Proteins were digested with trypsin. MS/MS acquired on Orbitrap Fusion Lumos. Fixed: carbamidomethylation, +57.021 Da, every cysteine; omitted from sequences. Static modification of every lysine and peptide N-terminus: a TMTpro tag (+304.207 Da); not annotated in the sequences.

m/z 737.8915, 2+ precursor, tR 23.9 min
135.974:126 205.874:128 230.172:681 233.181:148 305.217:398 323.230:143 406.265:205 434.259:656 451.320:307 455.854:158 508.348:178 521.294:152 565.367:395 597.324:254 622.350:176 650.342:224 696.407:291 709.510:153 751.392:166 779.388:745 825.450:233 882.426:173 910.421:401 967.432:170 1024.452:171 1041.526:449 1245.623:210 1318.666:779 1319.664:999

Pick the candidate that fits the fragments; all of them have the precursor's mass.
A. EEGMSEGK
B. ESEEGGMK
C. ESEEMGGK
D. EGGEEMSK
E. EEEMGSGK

The answer is C. b and y ions matched: 6 for A, 9 for B, 13 for C, 4 for D and 6 for E.

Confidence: 99%
Explained peaks: 451.320 = y1 +K, 508.348 = y2 +G, 565.367 = y3 +G, 696.407 = y4 +M, 825.450 = y5 +E, 1041.526 = y7 +SE, 434.259 = b1 +E, 521.294 = b2 +S, 650.342 = b3 +E, 779.388 = b4 +E, 910.421 = b5 +M, 967.432 = b6 +G, 1024.452 = b7 +G, 406.265 = a1, 622.350 = a3, 882.426 = a5, 305.217 = whole tag